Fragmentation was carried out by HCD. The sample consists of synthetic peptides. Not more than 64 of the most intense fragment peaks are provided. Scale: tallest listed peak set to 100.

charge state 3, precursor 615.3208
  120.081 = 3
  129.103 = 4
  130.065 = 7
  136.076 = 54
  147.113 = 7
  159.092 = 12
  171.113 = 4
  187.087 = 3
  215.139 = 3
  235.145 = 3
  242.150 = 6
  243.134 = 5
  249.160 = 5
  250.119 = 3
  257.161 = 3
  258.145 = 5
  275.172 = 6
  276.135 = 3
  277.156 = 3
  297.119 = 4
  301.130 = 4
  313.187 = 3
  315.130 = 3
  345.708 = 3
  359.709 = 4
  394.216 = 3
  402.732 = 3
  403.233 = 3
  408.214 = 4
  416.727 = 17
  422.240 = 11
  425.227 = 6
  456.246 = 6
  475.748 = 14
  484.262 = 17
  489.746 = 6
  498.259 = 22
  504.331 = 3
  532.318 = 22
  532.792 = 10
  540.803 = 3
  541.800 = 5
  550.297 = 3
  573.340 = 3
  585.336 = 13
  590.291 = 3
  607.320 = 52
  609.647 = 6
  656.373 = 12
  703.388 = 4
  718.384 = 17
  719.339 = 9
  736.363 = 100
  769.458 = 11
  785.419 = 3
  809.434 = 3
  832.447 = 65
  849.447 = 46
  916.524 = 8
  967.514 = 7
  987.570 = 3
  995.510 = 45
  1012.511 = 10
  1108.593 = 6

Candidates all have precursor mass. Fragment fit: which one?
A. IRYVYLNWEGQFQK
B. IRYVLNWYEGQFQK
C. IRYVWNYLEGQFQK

Candidate C. b and y ion matches: 8 for A, 8 for B and 15 for C.

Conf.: high
Peak identities: 736.363 = y6, 832.447 = b6, 136.076 = imm(Y), 607.320 = y5, 849.447 = y7, 995.510 = b7, 498.259 = b7^2+, 416.727 = b6^2+, 159.092 = imm(W), 422.240 = y3, 1012.511 = y8, 719.339 = y6-NH3, 967.514 = a7, 147.113 = y1, 275.172 = y2, 425.227 = y7^2+, 609.647 = parent-NH3^3+, 489.746 = b7-NH3^2+, 1108.593 = b8, 258.145 = y2-NH3, 243.134 = internal LE, 249.160 = internal YL-CO, 359.709 = b5^2+, 297.119 = internal EGQ-H2O, 129.103 = y1-H2O, 301.130 = internal WN, 408.214 = b6-NH3^2+, 276.135 = internal QF, 120.081 = imm(F), 315.130 = internal EGQ, 590.291 = y5-NH3, 257.161 = y2-H2O, 550.297 = y4, 215.139 = internal LE-CO, 277.156 = internal YL